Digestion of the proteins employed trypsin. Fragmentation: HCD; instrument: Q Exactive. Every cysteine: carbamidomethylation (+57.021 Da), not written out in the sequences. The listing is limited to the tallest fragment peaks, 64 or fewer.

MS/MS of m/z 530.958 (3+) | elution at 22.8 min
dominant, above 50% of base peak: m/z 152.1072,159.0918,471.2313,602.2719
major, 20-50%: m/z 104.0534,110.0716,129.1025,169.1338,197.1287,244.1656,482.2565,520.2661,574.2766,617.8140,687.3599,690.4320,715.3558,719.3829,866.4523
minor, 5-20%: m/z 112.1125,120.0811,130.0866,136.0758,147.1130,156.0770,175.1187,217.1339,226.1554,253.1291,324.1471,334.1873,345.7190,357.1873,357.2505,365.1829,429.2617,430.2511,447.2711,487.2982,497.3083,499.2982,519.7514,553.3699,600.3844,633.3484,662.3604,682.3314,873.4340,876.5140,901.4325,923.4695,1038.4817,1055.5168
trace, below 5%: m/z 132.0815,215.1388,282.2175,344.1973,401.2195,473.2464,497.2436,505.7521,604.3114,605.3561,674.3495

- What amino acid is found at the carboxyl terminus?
  Residue: lysine (K).

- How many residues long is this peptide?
  The peptide is 12 residues long.

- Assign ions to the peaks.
  M immonium 104.0534, H immonium 110.0716, y1-H2O 129.1025, y1-NH3 130.0866, y1 147.1130, W immonium 159.0918, y2-H2O 226.1554, y2 244.1656, int WH 324.1471, int HK(cr) 334.1873, y5++ 345.7190, b3 357.1873, y3 357.2505, y6-NH3++ 430.2511, int HK(cr)L 447.2711, b4 471.2313, b8++ 519.7514, int WHK(cr) 520.2661, y4 553.3699, a5 574.2766, b5 602.2719, b9++ 617.8140, int LWHK(cr) 633.3484, b10++ 674.3495, a6 687.3599, y5 690.4320, b6 715.3558, y6 876.5140, b7 901.4325, b8 1038.4817

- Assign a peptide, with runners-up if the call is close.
  RAENMLWHK(cr)LPK (almost certain)

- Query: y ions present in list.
  y1, y2, y3, y4, y5 and y6.

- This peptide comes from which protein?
  Bifunctional aldehyde-alcohol dehydrogenase AdhE (adhE, P0A9Q8), residues 447 to 458.